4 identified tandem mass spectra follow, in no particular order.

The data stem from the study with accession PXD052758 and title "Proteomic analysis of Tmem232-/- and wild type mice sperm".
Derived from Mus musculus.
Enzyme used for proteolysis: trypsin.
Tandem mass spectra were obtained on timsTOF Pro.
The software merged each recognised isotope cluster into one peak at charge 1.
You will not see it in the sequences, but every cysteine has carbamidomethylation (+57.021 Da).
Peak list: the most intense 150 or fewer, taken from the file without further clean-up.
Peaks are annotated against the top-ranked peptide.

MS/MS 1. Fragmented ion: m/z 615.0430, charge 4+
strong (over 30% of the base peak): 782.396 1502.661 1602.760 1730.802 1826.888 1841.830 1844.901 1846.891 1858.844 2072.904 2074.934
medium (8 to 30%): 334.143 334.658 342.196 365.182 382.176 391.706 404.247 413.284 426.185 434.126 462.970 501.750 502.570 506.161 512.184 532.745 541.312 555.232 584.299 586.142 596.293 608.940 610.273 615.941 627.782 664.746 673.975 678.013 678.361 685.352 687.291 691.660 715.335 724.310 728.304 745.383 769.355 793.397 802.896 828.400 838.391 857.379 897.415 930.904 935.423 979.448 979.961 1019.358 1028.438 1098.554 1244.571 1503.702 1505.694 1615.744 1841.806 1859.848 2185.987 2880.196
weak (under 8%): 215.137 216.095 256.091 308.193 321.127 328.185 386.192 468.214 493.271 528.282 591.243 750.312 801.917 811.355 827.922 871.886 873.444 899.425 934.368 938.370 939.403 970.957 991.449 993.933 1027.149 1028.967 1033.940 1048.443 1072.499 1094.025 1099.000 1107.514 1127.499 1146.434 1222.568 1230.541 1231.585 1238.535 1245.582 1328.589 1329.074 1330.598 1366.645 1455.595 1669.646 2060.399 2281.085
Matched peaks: 328.19 [int IDV], 404.25 [y3], 541.31 [y4], 678.36 [y5], 691.66 [y17^3], 793.40 [y6], 970.96 [y16-NH3^2], 979.45 [y16^2], 1028.44 [y17-NH3^2], 1107.51 [y9], 1244.57 [y10], 1245.58 [y10 iso1], 1502.66 [y12], 1615.74 [y13], 1841.81 [y15-NH3], 1858.84 [y15], 1859.85 [y15 iso1], 2072.90 [y17], 2185.99 [y18], 2281.09 [y19-H2O]
Candidates, best first:
1. SALIDVENIEEHNAEDHHKEK (0.99)
Modifications: none
Mass error: -5.7 ppm
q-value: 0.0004
Source protein: Disintegrin and metalloproteinase domain-containing protein 7 (Adam7, O35227)

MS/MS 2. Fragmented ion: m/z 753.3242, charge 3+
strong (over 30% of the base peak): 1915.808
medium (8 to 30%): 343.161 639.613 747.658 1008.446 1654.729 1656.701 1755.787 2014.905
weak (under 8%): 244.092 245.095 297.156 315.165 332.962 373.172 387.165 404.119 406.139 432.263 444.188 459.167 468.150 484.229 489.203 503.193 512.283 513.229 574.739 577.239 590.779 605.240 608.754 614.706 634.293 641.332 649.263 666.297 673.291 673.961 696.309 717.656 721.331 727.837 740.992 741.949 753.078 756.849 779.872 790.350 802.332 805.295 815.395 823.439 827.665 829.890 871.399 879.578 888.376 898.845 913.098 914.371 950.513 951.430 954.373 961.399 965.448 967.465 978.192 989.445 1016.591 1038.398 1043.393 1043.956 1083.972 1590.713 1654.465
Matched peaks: 244.09 [b3], 315.17 [a4], 343.16 [b4], 406.14 [int CTGS], 432.26 [y3], 503.19 [b5], 590.78 [y9^2], 634.29 [y10^2], 721.33 [y5], 747.66 [prec-NH3^3], 790.35 [y13-H2O^2], 965.45 [y7], 1654.73 [y14], 1755.79 [y15], 1915.81 [y16], 2014.91 [y17]
Candidates, best first:
1. GDAVCTGSGWSSQPFCEEKR (0.90)
Modifications: only the fixed ones
Mass error: -0.9 ppm
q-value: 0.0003
Source protein: Complement factor H (Cfh, P06909)

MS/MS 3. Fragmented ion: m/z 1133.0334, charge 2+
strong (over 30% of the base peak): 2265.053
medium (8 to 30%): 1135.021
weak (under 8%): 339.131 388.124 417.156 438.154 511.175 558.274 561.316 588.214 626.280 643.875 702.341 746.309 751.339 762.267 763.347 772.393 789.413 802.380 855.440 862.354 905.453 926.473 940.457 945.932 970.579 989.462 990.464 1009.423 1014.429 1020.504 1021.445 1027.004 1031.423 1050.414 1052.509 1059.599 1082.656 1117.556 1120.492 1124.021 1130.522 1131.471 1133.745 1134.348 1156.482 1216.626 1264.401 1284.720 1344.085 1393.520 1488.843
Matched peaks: 772.39 [y6], 802.38 [y13^2], 945.93 [y16^2], 1020.50 [y8], 1117.56 [y9], 1124.02 [prec-H2O^2], 1216.63 [y10], 2265.05 [prec]
Candidates, best first:
1. SSISGTEEEEVPFTPDEQKR (0.90)
Modifications: none
Mass error: +3.4 ppm
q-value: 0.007

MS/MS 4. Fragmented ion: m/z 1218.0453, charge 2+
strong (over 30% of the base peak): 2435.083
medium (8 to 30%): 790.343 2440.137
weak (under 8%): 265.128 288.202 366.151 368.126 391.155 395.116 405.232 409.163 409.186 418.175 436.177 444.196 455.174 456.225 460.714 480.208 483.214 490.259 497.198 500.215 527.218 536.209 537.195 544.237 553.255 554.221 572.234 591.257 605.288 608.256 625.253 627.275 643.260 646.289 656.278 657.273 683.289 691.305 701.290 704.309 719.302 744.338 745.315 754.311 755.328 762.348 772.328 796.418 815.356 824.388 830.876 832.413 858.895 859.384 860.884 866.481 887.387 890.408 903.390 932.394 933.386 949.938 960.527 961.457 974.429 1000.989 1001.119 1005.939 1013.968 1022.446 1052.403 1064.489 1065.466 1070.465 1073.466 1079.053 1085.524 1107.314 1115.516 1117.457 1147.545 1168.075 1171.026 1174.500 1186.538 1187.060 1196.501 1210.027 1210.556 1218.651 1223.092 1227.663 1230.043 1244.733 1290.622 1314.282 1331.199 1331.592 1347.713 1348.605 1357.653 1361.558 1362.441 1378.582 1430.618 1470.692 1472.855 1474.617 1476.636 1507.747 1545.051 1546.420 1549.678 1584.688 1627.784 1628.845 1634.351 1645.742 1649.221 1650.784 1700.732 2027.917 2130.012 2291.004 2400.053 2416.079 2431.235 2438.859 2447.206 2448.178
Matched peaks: 288.20 [y2], 391.16 [b4-H2O], 490.26 [y4], 544.24 [a5], 554.22 [b5-H2O], 572.23 [b5], 605.29 [y5], 691.31 [a6], 701.29 [b6-H2O], 719.30 [b6], 762.35 [a7], 772.33 [b7-H2O], 790.34 [b7], 832.41 [y7], 858.90 [y15^2], 887.39 [b8], 961.46 [y8], 974.43 [b9], 1013.97 [y17^2], 1064.49 [y18^2], 1070.47 [b10-H2O], 1147.55 [y9], 1474.62 [b13], 1645.74 [y14], 2291.00 [y19], 2435.08 [prec]
Candidates, best first:
1. GSYTYFAPSNEAWENLDSDIR (0.90)
Modifications: none
Mass error: +1.9 ppm
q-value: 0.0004
Source protein: Periostin (Postn, Q62009)